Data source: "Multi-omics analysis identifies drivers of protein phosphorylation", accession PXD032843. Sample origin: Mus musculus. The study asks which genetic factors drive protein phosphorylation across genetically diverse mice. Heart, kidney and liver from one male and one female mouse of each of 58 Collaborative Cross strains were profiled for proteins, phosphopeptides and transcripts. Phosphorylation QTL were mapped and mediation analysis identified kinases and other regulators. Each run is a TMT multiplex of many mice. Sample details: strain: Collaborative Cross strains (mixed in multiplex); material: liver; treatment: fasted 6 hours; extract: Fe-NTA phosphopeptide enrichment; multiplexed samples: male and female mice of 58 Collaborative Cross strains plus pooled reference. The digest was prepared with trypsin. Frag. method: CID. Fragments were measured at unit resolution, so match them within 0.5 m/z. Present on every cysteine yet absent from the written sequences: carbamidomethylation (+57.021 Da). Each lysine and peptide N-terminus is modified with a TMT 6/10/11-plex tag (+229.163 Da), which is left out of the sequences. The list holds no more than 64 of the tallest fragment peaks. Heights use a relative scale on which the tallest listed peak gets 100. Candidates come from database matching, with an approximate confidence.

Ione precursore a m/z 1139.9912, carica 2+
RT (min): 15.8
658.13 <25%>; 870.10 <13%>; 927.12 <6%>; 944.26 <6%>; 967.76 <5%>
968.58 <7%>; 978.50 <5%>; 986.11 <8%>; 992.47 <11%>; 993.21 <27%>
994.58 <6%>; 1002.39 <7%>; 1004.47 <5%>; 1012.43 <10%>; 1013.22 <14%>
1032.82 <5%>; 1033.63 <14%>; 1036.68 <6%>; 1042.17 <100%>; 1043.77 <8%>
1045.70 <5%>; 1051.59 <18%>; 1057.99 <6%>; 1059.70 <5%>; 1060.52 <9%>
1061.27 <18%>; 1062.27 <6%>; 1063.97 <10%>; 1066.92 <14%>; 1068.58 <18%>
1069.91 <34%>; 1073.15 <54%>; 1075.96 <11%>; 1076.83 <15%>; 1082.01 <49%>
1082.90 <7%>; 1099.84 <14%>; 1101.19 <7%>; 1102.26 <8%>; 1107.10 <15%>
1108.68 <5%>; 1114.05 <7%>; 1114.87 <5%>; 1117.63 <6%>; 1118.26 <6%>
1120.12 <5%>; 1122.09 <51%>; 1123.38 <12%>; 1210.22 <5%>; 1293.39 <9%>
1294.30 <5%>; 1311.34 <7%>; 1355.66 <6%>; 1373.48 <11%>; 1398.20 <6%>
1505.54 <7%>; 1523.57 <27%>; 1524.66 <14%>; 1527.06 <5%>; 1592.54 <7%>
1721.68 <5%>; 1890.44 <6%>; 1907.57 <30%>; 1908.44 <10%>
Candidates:
1. VMHTQCHSTPDS[Phospho]AEDVR: 0.98
Chemical formula: C86[13C]4H145N27[15N]O35PS2; Precursor error: -1.4 ppm; Intensity explained: 20%; Cleavages seen: 4 of 16; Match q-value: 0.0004; Protein's organism: Mus musculus; Precursor neutral mass: 2277.968 Da; Residues whose order the peaks leave open: V1-C6, S8-T9, P10-D11, S12-R17
Identified fragments:
658.13 <25%> y6-H3PO4; 870.10 <13%> y8-H3PO4; 927.12 <6%> none; 944.26 <6%> none; 967.76 <5%> none
968.58 <7%> none; 978.50 <5%> none; 986.11 <8%> none; 992.47 <11%> none; 993.21 <27%> none
994.58 <6%> none; 1002.39 <7%> none; 1004.47 <5%> none; 1012.43 <10%> none; 1013.22 <14%> none
1032.82 <5%> none; 1033.63 <14%> none; 1036.68 <6%> none; 1042.17 <100%> none; 1043.77 <8%> none
1045.70 <5%> none; 1051.59 <18%> none; 1057.99 <6%> none; 1059.70 <5%> none; 1060.52 <9%> none
1061.27 <18%> none; 1062.27 <6%> none; 1063.97 <10%> none; 1066.92 <14%> none; 1068.58 <18%> none
1069.91 <34%> none; 1073.15 <54%> none; 1075.96 <11%> none; 1076.83 <15%> none; 1082.01 <49%> none
1082.90 <7%> none; 1099.84 <14%> none; 1101.19 <7%> none; 1102.26 <8%> none; 1107.10 <15%> none
1108.68 <5%> none; 1114.05 <7%> none; 1114.87 <5%> none; 1117.63 <6%> none; 1118.26 <6%> none
1120.12 <5%> none; 1122.09 <51%> none; 1123.38 <12%> b7; 1210.22 <5%> none; 1293.39 <9%> y11
1294.30 <5%> y11+i; 1311.34 <7%> b9; 1355.66 <6%> y12-H3PO4; 1373.48 <11%> none; 1398.20 <6%> none
1505.54 <7%> b11-H2O; 1523.57 <27%> b11; 1524.66 <14%> b11+i; 1527.06 <5%> none; 1592.54 <7%> b12-H3PO4
1721.68 <5%> y15-H3PO4; 1890.44 <6%> none; 1907.57 <30%> b15-H3PO4; 1908.44 <10%> b15-H3PO4+i